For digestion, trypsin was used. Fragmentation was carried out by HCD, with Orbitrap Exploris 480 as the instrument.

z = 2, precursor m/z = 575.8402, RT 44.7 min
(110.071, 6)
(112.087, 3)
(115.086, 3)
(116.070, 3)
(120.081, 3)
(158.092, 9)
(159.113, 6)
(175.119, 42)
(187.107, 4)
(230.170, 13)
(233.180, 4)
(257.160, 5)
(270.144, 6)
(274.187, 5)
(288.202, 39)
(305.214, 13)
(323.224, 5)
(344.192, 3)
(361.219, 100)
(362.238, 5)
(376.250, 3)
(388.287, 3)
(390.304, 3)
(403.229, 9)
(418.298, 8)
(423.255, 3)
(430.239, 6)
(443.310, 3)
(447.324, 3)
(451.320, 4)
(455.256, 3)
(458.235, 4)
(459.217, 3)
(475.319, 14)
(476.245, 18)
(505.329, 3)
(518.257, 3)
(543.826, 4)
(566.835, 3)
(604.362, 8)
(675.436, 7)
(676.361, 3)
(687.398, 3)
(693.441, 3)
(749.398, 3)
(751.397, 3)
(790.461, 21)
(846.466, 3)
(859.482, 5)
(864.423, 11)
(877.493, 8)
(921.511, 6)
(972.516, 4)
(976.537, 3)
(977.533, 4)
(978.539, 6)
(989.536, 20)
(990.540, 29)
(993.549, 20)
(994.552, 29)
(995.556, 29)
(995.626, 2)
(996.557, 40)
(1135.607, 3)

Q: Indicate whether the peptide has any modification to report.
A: Yes, list a TMTpro tag on the N-terminus.

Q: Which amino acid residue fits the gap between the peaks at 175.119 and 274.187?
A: They sit 99.068 apart, and that matches valine (V) (residue mass 99.068).

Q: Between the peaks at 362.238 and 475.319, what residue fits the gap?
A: That is a gap of 113.081, so it matches leucine or isoleucine (L/I) (residue mass 113.084).

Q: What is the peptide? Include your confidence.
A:
* (+304.21)-GIVTDSVR	very strong

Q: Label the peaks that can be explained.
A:
y1	175.12
y2	274.19
y3	361.22
y4	476.25
y6	676.36
b1	362.24
b2	475.32
b4	675.44
b5	790.46
b6	877.49
y1-NH3	158.09
y2-NH3	257.16
y3-NH3	344.19
y4-H2O	458.24
y4-NH3	459.22
b6-H2O	859.48
a2	447.32
p-H2O++	566.84
R-NH3 immonium	112.09
tag ion	305.21

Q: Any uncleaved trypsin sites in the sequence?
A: Missed sites: 0.

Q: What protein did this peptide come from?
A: Nidogen-1 (NID1, P14543), residues 1068 to 1075.

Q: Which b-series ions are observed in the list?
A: b1, b2, b4, b5 and b6.